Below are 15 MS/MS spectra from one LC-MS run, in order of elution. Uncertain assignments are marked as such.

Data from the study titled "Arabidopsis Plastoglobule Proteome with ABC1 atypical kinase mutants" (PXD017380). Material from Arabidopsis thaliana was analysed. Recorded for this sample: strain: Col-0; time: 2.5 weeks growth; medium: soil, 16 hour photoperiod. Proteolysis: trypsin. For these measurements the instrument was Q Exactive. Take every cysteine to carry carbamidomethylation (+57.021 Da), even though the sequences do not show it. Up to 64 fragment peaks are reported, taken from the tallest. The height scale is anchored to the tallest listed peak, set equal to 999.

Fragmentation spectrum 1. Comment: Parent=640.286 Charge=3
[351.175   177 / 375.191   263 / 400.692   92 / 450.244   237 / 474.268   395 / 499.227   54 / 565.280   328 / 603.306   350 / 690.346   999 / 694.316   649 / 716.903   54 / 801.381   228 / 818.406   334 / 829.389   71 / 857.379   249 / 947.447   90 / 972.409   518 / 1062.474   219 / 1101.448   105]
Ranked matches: {"HNVVDEYDEQSEVAER": "very high"}
Backbone bonds with an ion: 10 of 15; Residues the ladder does not order: H1-V3, V13-R16
Labelled peaks: 474.268 y4, 603.306 y5, 690.346 y6, 818.406 y7, 947.447 y8, 1062.474 y9, 351.175 b3, 450.244 b4, 565.280 b5, 694.316 b6, 857.379 b7, 972.409 b8, 1101.448 b9, 801.381 y7-NH3, 400.692 y7-H2O²⁺, 829.389 a7

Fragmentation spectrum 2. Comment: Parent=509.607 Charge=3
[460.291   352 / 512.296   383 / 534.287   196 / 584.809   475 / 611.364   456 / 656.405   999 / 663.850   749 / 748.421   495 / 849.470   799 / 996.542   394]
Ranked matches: {"ISSATAFTHVLHSR": "very high"}
Backbone bonds with an ion: 8 of 13; Residues the ladder does not order: I1-S2, S3-A4, L11-R14
Labelled peaks: 512.296 y4, 611.364 y5, 748.421 y6, 849.470 y7, 996.542 y8, 534.287 y9²⁺, 584.809 y10²⁺, 663.850 y12²⁺

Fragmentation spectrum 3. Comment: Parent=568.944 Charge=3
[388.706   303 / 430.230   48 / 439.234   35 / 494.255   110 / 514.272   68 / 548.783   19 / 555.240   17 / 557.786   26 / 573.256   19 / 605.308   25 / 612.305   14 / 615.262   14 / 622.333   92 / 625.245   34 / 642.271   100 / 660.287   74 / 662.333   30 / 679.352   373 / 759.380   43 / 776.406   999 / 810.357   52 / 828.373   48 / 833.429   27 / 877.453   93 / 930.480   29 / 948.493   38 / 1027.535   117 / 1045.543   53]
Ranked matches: {"LNTDESPATPGQYGVR": "high"}
Backbone bonds with an ion: 7 of 15; Residues the ladder does not order: L1-E5, Q12-R16
Labelled peaks: 622.333 y5, 679.352 y6, 776.406 y7, 388.706 y7²⁺, 877.453 y8, 439.234 y8²⁺, 948.493 y9, 1045.543 y10, 573.256 b5, 660.287 b6, 828.373 b8, 605.308 y5-NH3, 662.333 y6-NH3, 759.380 y7-NH3, 430.230 y8-H2O²⁺, 930.480 y9-H2O, 1027.535 y10-H2O, 514.272 y10-H2O²⁺, 557.786 y11-H2O²⁺, 555.240 b5-H2O, 642.271 b6-H2O, 810.357 b8-H2O

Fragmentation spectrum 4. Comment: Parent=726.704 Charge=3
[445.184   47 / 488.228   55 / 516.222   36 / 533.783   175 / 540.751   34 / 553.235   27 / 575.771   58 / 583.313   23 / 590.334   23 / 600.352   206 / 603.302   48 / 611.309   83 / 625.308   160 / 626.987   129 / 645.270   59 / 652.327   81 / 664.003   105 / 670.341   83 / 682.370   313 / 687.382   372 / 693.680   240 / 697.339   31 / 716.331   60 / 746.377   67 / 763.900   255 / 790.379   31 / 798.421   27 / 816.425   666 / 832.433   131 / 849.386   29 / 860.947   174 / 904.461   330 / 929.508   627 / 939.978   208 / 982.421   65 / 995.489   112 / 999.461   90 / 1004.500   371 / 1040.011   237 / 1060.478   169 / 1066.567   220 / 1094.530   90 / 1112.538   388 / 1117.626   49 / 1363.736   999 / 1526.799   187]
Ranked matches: {"VAEASGHYPSLHLESPTQVR": "very high"}
Backbone bonds with an ion: 14 of 19; Residues the ladder does not order: P9-S10, P16-R20
Labelled peaks: 600.352 y5, 687.382 y6, 816.425 y7, 929.508 y8, 1066.567 y9, 533.783 y9²⁺, 590.334 y10²⁺, 1363.736 y12, 682.370 y12²⁺, 1526.799 y13, 763.900 y13²⁺, 832.433 y14²⁺, 860.947 y15²⁺, 904.461 y16²⁺, 939.978 y17²⁺, 626.987 y17³⁺, 1004.500 y18²⁺, 1040.011 y19²⁺, 693.680 y19³⁺, 999.461 b10, 1112.538 b11, 625.308 b12²⁺, 746.377 b14²⁺, 583.313 y5-NH3, 798.421 y7-H2O, 995.489 y18-H2O²⁺, 1094.530 b11-H2O, 445.184 internal SGHY

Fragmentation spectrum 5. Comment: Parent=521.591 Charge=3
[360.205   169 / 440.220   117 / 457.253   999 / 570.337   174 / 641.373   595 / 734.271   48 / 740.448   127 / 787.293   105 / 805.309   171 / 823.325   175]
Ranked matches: {"GGSTGYDNAVALPAGGR": "high"}
Backbone bonds with an ion: 5 of 16; Residues the ladder does not order: G1-A9, A14-R17
Labelled peaks: 360.205 y4, 457.253 y5, 570.337 y6, 641.373 y7, 740.448 y8, 823.325 b9, 440.220 y5-NH3, 734.271 b8-H2O, 805.309 b9-H2O

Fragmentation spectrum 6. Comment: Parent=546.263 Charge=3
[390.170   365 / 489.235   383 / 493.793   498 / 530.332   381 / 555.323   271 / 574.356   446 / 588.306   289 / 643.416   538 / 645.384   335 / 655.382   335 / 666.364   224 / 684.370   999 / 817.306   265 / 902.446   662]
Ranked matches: {"M(+15.99)ELVVM(+15.99)SMEAIHSK": "high"}
Backbone bonds with an ion: 6 of 13; Residues the ladder does not order: M1-L3, S7-M8, A10-K14
Labelled peaks: 555.323 y5, 684.370 y6, 902.446 y8, 390.170 b3, 489.235 b4, 588.306 b5, 666.364 y6-H2O

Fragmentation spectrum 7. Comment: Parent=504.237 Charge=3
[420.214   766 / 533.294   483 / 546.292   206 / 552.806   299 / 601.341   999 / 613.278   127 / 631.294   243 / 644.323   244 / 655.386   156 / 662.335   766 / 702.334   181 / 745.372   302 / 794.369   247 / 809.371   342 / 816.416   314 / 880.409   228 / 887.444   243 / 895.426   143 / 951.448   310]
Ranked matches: {"TDITEAAM(+15.99)ELGSEK": "high"}
Backbone bonds with an ion: 6 of 13; From protein: Nucleoid-associated protein At2g24020, chloroplastic (STIC2, O82230); Residues the ladder does not order: T1-E5, G11-K14
Labelled peaks: 420.214 y4, 533.294 y5, 662.335 y6, 809.371 y7, 880.409 y8, 951.448 y9, 631.294 b6, 702.334 b7, 644.323 y6-H2O, 745.372 y7-CH4SO, 816.416 y8-CH4SO, 887.444 y9-CH4SO, 613.278 b6-H2O

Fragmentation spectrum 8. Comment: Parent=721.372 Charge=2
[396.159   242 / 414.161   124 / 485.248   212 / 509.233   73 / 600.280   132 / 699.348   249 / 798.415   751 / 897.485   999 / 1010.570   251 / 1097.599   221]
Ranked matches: {"ETNSLVVVDFYR": "very high"}
Backbone bonds with an ion: 7 of 11; Residues the ladder does not order: E1-N3, F10-R12
Labelled peaks: 485.248 y3, 600.280 y4, 699.348 y5, 798.415 y6, 897.485 y7, 1010.570 y8, 1097.599 y9, 414.161 b4-H2O

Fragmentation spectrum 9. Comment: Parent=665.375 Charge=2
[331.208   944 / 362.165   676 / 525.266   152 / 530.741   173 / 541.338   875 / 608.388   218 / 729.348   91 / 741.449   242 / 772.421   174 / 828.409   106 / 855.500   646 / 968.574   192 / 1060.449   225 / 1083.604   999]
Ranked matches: {"VFDINSLPLPSK": "high"}
Backbone bonds with an ion: 5 of 11; Residues the ladder does not order: V1-F2, S6-L7, P8-K12
Labelled peaks: 541.338 y5, 741.449 y7, 855.500 y8, 968.574 y9, 1083.604 y10, 362.165 b3

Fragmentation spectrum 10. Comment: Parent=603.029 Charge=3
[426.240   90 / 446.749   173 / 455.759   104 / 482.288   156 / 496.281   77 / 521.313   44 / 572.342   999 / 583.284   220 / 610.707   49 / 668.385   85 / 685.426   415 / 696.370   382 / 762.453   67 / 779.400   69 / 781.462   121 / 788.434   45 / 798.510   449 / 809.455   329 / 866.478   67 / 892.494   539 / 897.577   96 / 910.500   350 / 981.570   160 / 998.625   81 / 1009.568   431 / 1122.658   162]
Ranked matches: {"AERPELLTVILPQSLK": "high"}
Backbone bonds with an ion: 7 of 15; Residues the ladder does not order: A1-E5, P12-K16
Labelled peaks: 572.342 y5, 685.426 y6, 798.510 y7, 897.577 y8, 998.625 y9, 583.284 b5, 696.370 b6, 809.455 b7, 910.500 b8, 455.759 b8²⁺, 1009.568 b9, 1122.658 b10, 892.494 b8-H2O, 446.749 b8-H2O²⁺, 496.281 b9-H2O²⁺, 781.462 a7, 981.570 a9

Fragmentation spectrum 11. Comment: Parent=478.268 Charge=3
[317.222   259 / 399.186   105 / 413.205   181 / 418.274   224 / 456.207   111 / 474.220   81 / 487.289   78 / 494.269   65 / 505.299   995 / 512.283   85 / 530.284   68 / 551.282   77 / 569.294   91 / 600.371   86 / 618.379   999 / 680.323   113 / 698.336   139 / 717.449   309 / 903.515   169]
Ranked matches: {"IESTVGEVLSTIGK": "high"}
Backbone bonds with an ion: 6 of 13; Residues the ladder does not order: I1-V5, G6-E7, I12-K14
Labelled peaks: 317.222 y3, 418.274 y4, 505.299 y5, 618.379 y6, 717.449 y7, 903.515 y9, 530.284 b5, 487.289 y5-H2O, 600.371 y6-H2O, 413.205 b4-H2O, 569.294 b6-H2O, 698.336 b7-H2O

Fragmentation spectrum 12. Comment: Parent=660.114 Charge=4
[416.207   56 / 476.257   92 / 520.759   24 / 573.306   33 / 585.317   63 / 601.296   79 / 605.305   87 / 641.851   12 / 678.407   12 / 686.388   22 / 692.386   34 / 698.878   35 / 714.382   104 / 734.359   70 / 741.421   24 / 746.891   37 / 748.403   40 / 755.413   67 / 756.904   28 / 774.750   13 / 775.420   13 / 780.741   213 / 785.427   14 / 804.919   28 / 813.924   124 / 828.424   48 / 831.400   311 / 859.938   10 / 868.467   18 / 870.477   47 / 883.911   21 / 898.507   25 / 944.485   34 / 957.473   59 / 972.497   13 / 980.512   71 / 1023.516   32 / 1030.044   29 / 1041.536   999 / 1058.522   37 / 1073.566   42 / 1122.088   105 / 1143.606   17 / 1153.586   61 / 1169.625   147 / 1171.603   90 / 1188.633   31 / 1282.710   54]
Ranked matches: {"ALIPPSVGYINETLKPIPEEFGPR": "very high"}
Backbone bonds with an ion: 17 of 23; Residues the ladder does not order: A1-I3, G8-Y9, F21-R24
Labelled peaks: 476.257 y4, 605.305 y5, 734.359 y6, 831.400 y7, 416.207 y7²⁺, 944.485 y8, 1041.536 y9, 1169.625 y10, 585.317 y10²⁺, 1282.710 y11, 641.851 y11²⁺, 692.386 y12²⁺, 756.904 y13²⁺, 813.924 y14²⁺, 870.477 y15²⁺, 980.512 y17²⁺, 1030.044 y18²⁺, 1073.566 y19²⁺, 1122.088 y20²⁺, 748.403 y20³⁺, 780.741 y21³⁺, 678.407 b7, 898.507 b9, 1023.516 y9-H2O, 804.919 y14-H2O²⁺, 601.296 internal PPSVGY

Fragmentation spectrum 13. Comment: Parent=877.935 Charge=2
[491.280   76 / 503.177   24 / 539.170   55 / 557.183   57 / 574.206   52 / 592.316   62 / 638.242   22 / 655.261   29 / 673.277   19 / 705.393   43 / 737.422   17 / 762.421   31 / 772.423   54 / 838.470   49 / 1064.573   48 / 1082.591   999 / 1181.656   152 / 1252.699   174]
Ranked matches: {"DSNGEAVPFTFVLGSSK": "high"}
Backbone bonds with an ion: 6 of 16; Residues the ladder does not order: D1-E5, P8-F9, F11-V12, L13-K17
Labelled peaks: 491.280 y5, 737.422 y7, 838.470 y8, 1082.591 y10, 1181.656 y11, 1252.699 y12, 503.177 b5, 574.206 b6, 673.277 b7, 1064.573 y10-H2O, 557.183 b6-NH3, 655.261 b7-H2O, 592.316 internal PFTFV

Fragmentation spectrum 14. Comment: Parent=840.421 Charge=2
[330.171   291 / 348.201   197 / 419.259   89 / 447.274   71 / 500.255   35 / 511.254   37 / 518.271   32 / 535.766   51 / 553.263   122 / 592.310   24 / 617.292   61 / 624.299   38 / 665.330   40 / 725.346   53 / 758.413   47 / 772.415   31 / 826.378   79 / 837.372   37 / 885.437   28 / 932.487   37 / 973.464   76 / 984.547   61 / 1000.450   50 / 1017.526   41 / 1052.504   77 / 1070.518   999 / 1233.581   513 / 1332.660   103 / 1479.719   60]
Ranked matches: {"VTFVYPFTTAFGDSK": "very high"}
Backbone bonds with an ion: 8 of 14; Residues the ladder does not order: V1-T2, F7-T8, F11-K15
Labelled peaks: 553.263 y5, 624.299 y6, 725.346 y7, 973.464 y9, 1070.518 y10, 535.766 y10²⁺, 1233.581 y11, 617.292 y11²⁺, 1332.660 y12, 1479.719 y13, 1052.504 y10-H2O, 592.310 b5-H2O, 511.254 internal TFVY, 665.330 internal PFTTAF

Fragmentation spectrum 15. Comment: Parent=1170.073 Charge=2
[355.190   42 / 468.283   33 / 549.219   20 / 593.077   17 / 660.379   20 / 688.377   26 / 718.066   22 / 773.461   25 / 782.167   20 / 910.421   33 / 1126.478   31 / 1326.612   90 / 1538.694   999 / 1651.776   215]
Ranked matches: {"YGLPSGLLPDTVTDFTLSDDGR": "low"}
Labelled peaks: 549.219 y5, 910.421 y8, 1326.612 y12, 1538.694 y14, 1651.776 y15, 468.283 internal PSGLL